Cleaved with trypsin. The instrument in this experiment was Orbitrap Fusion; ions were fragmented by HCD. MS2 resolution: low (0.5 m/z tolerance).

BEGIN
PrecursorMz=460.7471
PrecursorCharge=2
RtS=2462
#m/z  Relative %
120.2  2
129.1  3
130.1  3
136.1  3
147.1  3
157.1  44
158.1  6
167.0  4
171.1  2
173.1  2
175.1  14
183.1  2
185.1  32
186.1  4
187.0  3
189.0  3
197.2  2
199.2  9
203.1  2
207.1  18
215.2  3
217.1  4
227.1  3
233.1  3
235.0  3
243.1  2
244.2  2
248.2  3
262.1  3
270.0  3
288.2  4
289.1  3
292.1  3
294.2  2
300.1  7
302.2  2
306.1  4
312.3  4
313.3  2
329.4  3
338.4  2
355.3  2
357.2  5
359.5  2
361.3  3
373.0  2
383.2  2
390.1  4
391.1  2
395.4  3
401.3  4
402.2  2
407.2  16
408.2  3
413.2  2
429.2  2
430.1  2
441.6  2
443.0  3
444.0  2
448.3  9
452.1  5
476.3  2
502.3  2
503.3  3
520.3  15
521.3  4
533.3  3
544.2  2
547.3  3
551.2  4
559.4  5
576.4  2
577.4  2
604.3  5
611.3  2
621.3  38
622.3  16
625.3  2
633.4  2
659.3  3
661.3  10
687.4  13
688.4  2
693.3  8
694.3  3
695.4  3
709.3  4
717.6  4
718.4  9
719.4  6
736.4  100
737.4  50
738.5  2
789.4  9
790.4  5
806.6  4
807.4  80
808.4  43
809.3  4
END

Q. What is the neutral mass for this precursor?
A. The expression (m/z − 1.00728) × 2 evaluates to 919.480 Da.

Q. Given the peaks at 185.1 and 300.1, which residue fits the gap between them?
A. They sit 115.0 apart, and that matches aspartate (D) (residue mass 115.0).

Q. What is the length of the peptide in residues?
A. It contains 8 residues.

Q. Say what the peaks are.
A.
y1	175.1
y2	306.1
y3	407.2
y4	520.3
y5	621.3
y6	736.4
y7	807.4
b2	185.1
b3	300.1
b4	401.3
y2-18	288.2
y3-17	390.1
y5-17	604.3
y7-18	789.4
b2-18	167.0
b4-18	383.2
a2 or y1-18	157.1
y6-18 or a7	718.4
y3 iso1	408.2
y4 iso1	521.3
y5 iso1	622.3
y6 iso1	737.4
y7 iso1	808.4

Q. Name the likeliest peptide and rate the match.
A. IADTLTMR, probability 0.99

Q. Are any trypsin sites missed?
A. No missed cleavages.

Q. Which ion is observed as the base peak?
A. The ion observed at m/z 736.4 is y6. It represents the last 6 residues (DTLTMR), charge 1+.

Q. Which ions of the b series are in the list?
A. b2, b3 and b4.

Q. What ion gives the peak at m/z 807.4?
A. m/z 807.4 is due to y7, that is, the last 7 residues (ADTLTMR), charge 1+.